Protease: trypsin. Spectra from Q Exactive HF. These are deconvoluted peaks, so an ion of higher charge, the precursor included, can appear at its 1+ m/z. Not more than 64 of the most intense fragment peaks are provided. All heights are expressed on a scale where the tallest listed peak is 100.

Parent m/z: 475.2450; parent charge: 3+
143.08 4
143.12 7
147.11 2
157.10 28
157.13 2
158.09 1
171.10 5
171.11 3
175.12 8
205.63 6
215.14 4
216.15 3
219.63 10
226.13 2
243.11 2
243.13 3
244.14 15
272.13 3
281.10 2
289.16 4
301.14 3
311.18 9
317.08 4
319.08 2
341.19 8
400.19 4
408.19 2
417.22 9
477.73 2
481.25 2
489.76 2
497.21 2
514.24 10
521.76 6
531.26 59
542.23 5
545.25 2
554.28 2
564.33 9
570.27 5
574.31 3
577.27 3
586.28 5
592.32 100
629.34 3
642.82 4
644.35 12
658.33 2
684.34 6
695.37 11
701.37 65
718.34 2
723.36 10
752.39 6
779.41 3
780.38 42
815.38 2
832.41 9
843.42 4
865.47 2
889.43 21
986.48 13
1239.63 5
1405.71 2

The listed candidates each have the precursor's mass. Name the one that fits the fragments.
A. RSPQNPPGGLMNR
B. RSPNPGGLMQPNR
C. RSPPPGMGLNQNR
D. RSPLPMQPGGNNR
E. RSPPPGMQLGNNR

Answer C: RSPPPGMGLNQNR. Series b and y, matched ions: 5 for A, 6 for B, 16 for C, 5 for D and 12 for E.

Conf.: near certain, 99%
Peak labels:
143.12  internal-GL-CO
158.09  y1-NH3
171.10  b3++
171.11  internal-GL
175.12  y1
216.15  a2
219.63  b4++
226.13  b2-H2O
243.11  internal-NQ
244.14  b2
272.13  y2-NH3
289.16  y2
341.19  b3
400.19  y3-NH3
408.19  y7-NH3++
417.22  y3
514.24  y4-NH3
531.26  y4
564.33  a6
570.27  internal-PGMGLN
574.31  b6-H2O
592.32  b6
644.35  y5
684.34  y6-NH3
695.37  a7
701.37  y6
723.36  b7
752.39  a8
780.38  b8
815.38  y7-NH3
832.41  y7
889.43  y8
986.48  y9